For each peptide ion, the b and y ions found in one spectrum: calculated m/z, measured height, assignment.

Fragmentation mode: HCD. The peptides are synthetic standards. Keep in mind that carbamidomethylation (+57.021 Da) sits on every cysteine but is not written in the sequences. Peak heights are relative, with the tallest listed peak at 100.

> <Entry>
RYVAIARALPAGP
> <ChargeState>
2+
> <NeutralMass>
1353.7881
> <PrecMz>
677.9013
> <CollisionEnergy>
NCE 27
mass & norm. int. (%) & Ion \\
1198.69 & 68 & y12 \\
1035.63 & 13 & y11 \\
936.56 & 11 & y10 \\
865.53 & 9 & y9 \\
830.50 & 9 & b7 \\
752.44 & 9 & y8 \\
620.37 & 42 & b12++ \\
591.86 & 25 & b11++ \\
507.81 & 37 & b9++ \\
415.75 & 16 & b7++ \\
341.18 & 100 & y4 \\
320.17 & 10 & b2 \\
173.09 & 39 & y2 \\
116.07 & 33 & y1 \\

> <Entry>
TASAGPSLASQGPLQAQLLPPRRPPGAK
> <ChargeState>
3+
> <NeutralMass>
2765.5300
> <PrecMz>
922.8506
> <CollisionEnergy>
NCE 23
mass & norm. int. (%) & Ion \\
1333.25 & 2 & y27++ \\
1297.73 & 11 & y26++ \\
1254.21 & 8 & y25++ \\
1218.70 & 42 & y24++ \\
1190.18 & 58 & y23++ \\
1141.66 & 9 & y22++ \\
1098.14 & 20 & y21++ \\
1041.60 & 100 & y20++ \\
1006.08 & 80 & y19++ \\
971.48 & 4 & b11 \\
962.57 & 23 & y18++ \\
898.54 & 65 & y17++ \\
870.03 & 20 & y16++ \\
764.96 & 3 & y14++ \\
756.39 & 9 & b9 \\
700.93 & 4 & y13++ \\
685.35 & 8 & b8 \\
572.27 & 2 & b7 \\
488.30 & 13 & y9++ \\
388.18 & 8 & b5 \\
331.16 & 3 & b4 \\
260.12 & 6 & b3 \\
173.09 & 9 & b2 \\

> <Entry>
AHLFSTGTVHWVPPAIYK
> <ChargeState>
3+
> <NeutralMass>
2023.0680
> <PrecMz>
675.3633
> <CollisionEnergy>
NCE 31
mass & norm. int. (%) & Ion \\
1336.68 & 7 & b12 \\
1237.61 & 2 & b11 \\
1209.68 & 2 & y10 \\
1110.61 & 6 & y9 \\
1051.53 & 3 & b10 \\
973.55 & 10 & y8 \\
914.47 & 6 & b9 \\
908.49 & 16 & y16++ \\
851.95 & 11 & y15++ \\
815.40 & 5 & b8 \\
801.41 & 3 & b15++ \\
787.47 & 15 & y7 \\
778.42 & 6 & y14++ \\
734.90 & 2 & y13++ \\
717.37 & 1 & b13++ \\
714.36 & 2 & b7 \\
688.40 & 80 & y6 \\
684.38 & 2 & y12++ \\
668.84 & 6 & b12++ \\
657.34 & 1 & b6 \\
619.31 & 7 & b11++ \\
591.35 & 7 & y5 \\
555.81 & 8 & y9++ \\
526.27 & 12 & b10++ \\
469.26 & 5 & b4 \\
423.26 & 5 & y3 \\
322.19 & 39 & b3 \\
310.18 & 34 & y2 \\
209.10 & 100 & b2 \\
147.11 & 16 & y1 \\

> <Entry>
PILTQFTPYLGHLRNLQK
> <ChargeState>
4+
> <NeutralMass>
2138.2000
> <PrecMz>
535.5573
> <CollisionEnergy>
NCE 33
mass & norm. int. (%) & Ion \\
1078.65 & 4 & y9 \\
965.56 & 7 & y8 \\
908.54 & 3 & y7 \\
771.48 & 3 & y6 \\
720.41 & 5 & y12++ \\
700.40 & 13 & b6 \\
669.89 & 100 & y11++ \\
658.40 & 5 & y5 \\
622.35 & 5 & b16+++ \\
621.36 & 15 & y10++ \\
553.33 & 21 & b5 \\
539.83 & 15 & y9++ \\
483.29 & 8 & y8++ \\
454.77 & 2 & y7++ \\
446.93 & 18 & y11+++ \\
425.28 & 6 & b4 \\
324.23 & 7 & b3 \\
275.17 & 2 & y2 \\
211.14 & 19 & b2 \\
147.11 & 13 & y1 \\

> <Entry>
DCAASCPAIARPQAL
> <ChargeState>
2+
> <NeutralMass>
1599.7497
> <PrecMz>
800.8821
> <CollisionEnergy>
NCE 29
mass & norm. int. (%) & Ion \\
1325.70 & 6 & y13 \\
1254.66 & 13 & y12 \\
1183.63 & 39 & y11 \\
1173.51 & 9 & b11 \\
1096.59 & 24 & y10 \\
936.56 & 100 & y9 \\
839.51 & 7 & y8 \\
768.47 & 17 & y7 \\
665.20 & 5 & b6 \\
655.39 & 30 & y6 \\
584.35 & 8 & y5 \\
548.80 & 5 & y10++ \\
505.17 & 10 & b5 \\
428.25 & 11 & y4 \\
418.14 & 26 & b4 \\
347.10 & 46 & b3 \\
276.06 & 22 & b2 \\
203.14 & 7 & y2 \\
132.10 & 8 & y1 \\

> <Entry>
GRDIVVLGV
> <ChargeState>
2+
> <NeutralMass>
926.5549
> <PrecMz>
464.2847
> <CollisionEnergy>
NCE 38
mass & norm. int. (%) & Ion \\
810.48 & 14 & b8 \\
753.46 & 17 & b7 \\
640.38 & 100 & b6 \\
541.31 & 98 & b5 \\
442.24 & 25 & b4 \\
387.26 & 1 & y4 \\
329.16 & 20 & b3 \\
288.19 & 6 & y3 \\
271.16 & 1 & b5++ \\
214.13 & 5 & b2 \\
175.11 & 61 & y2 \\
118.09 & 38 & y1 \\

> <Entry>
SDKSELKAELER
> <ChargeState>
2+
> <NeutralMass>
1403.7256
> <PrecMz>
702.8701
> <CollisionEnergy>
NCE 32
mass & norm. int. (%) & Ion \\
1074.58 & 77 & y9 \\
987.55 & 45 & y8 \\
858.50 & 59 & y7 \\
745.42 & 78 & y6 \\
660.32 & 30 & b6 \\
659.35 & 18 & y11++ \\
617.33 & 61 & y5 \\
601.84 & 100 & y10++ \\
547.24 & 20 & b5 \\
546.29 & 17 & y4 \\
537.79 & 27 & y9++ \\
418.19 & 15 & b4 \\
417.25 & 14 & y3 \\
331.16 & 9 & b3 \\
175.12 & 38 & y1 \\

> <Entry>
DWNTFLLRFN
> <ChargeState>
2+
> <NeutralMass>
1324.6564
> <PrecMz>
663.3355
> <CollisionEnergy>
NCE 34
mass & norm. int. (%) & Ion \\
1193.61 & 1 & b9 \\
1046.54 & 7 & b8 \\
1024.56 & 53 & y8 \\
910.51 & 38 & y7 \\
890.44 & 1 & b7 \\
809.47 & 58 & y6 \\
777.36 & 2 & b6 \\
664.27 & 2 & b5 \\
662.40 & 65 & y5 \\
597.31 & 1 & b9++ \\
549.31 & 49 & y4 \\
523.77 & 1 & b8++ \\
517.20 & 16 & b4 \\
436.23 & 51 & y3 \\
416.16 & 18 & b3 \\
405.24 & 1 & y6++ \\
331.70 & 1 & y5++ \\
302.11 & 100 & b2 \\
280.13 & 7 & y2 \\
133.06 & 6 & y1 \\

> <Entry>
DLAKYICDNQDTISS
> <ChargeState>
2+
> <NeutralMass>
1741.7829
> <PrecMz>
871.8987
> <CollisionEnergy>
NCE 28
mass & norm. int. (%) & Ion \\
1550.72 & 7 & b13 \\
1514.68 & 1 & y13 \\
1437.63 & 23 & b12 \\
1336.58 & 18 & b11 \\
1315.55 & 2 & y11 \\
1221.56 & 14 & b10 \\
1093.50 & 18 & b9 \\
1039.40 & 3 & y9 \\
979.46 & 22 & b8 \\
879.37 & 1 & y8 \\
864.43 & 29 & b7 \\
819.38 & 8 & b14++ \\
775.86 & 3 & b13++ \\
757.84 & 1 & y13++ \\
722.32 & 1 & y12++ \\
719.32 & 80 & b12++ \\
704.40 & 100 & b6 \\
668.80 & 13 & b11++ \\
650.30 & 2 & y6 \\
611.28 & 35 & b10++ \\
591.31 & 41 & b5 \\
547.25 & 9 & b9++ \\
522.24 & 2 & y5 \\
428.25 & 20 & b4 \\
407.21 & 5 & y4 \\
306.17 & 13 & y3 \\
300.16 & 22 & b3 \\
229.12 & 39 & b2 \\
193.08 & 39 & y2 \\
106.05 & 4 & y1 \\

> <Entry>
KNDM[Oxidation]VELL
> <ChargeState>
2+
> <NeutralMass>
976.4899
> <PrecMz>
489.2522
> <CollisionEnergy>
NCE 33
mass & norm. int. (%) & Ion \\
846.40 & 29 & b7 \\
733.32 & 100 & b6 \\
604.28 & 64 & b5 \\
505.21 & 40 & b4 \\
367.16 & 4 & b6++ \\
358.17 & 9 & b3 \\
302.64 & 3 & b5++ \\
253.11 & 6 & b4++ \\
245.19 & 46 & y2 \\
132.10 & 87 & y1 \\

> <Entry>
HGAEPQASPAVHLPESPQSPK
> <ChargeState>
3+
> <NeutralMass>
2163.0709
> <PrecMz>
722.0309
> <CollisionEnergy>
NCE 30
mass & norm. int. (%) & Ion \\
1386.74 & 3 & y13 \\
1295.65 & 3 & b13 \\
1182.57 & 3 & b12 \\
1119.58 & 10 & y10 \\
1045.51 & 34 & b11 \\
1014.01 & 6 & y20++ \\
985.50 & 4 & y19++ \\
982.52 & 17 & y9 \\
960.96 & 4 & b19++ \\
949.98 & 1 & y18++ \\
946.44 & 11 & b10 \\
917.45 & 2 & b18++ \\
885.46 & 17 & y17++ \\
869.44 & 100 & y8 \\
804.89 & 2 & b16++ \\
778.35 & 12 & b8 \\
772.91 & 2 & y15++ \\
772.38 & 3 & y7 \\
737.39 & 3 & y14++ \\
693.87 & 5 & y13++ \\
691.32 & 6 & b7 \\
648.33 & 30 & b13++ \\
643.34 & 9 & y6 \\
620.28 & 3 & b6 \\
609.83 & 2 & y11++ \\
591.79 & 70 & b12++ \\
560.29 & 8 & y10++ \\
556.31 & 9 & y5 \\
523.26 & 3 & b11++ \\
491.76 & 2 & y9++ \\
473.72 & 7 & b10++ \\
438.20 & 2 & b9++ \\
435.22 & 5 & y8++ \\
395.17 & 26 & b4 \\
389.68 & 3 & b8++ \\
346.16 & 4 & b7++ \\
331.20 & 9 & y3 \\
310.64 & 3 & b6++ \\
266.12 & 6 & b3 \\
244.17 & 17 & y2 \\
195.09 & 14 & b2 \\
147.11 & 5 & y1 \\